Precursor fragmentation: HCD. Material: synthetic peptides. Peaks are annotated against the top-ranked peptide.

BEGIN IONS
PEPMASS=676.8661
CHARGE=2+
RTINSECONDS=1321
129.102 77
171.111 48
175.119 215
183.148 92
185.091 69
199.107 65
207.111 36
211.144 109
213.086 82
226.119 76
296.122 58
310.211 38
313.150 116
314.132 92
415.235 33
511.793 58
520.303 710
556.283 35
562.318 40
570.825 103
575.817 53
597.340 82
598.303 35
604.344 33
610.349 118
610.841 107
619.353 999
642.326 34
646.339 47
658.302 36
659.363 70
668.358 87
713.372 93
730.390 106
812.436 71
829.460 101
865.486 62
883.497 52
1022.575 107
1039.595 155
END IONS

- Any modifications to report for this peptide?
  No reportable modification.

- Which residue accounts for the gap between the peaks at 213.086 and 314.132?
  The interval measures 101.046 and matches threonine (T), residue mass 101.048.

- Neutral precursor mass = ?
  1351.718 Da, which is the difference m/z − 1.00728 multiplied by 2.

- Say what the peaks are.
  175.119 y1 +R
659.363 y6
730.390 y7 +A
829.460 y8 +V
415.235 y8^2
1039.595 y10 +PI
520.303 y10^2
570.825 y11^2 +T
619.353 y12^2 +P
213.086 b2 +DP
314.132 b3 +T
642.326 y6-17
713.372 y7-17
812.436 y8-17
1022.575 y10-17
511.793 y10-17^2
562.318 y11-17^2
610.349 y12-18^2
610.841 y12-17^2
296.122 b3-18
185.091 a2
668.358 precursor-17^2
171.111 internal-VA
183.148 internal-PI-28
199.107 internal-PT
211.144 internal-PI
310.211 internal-PIV

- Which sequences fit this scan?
  DPTPIVASSPGRR
Est. probability: 0.99

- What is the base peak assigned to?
  The signal at m/z 619.353 is annotated y12^2: the last 12 residues (PTPIVASSPGRR), charge 2+.

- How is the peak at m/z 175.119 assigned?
  m/z 175.119 is due to y1, that is, the last residue (R), charge 1+.

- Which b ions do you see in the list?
  b2 and b3.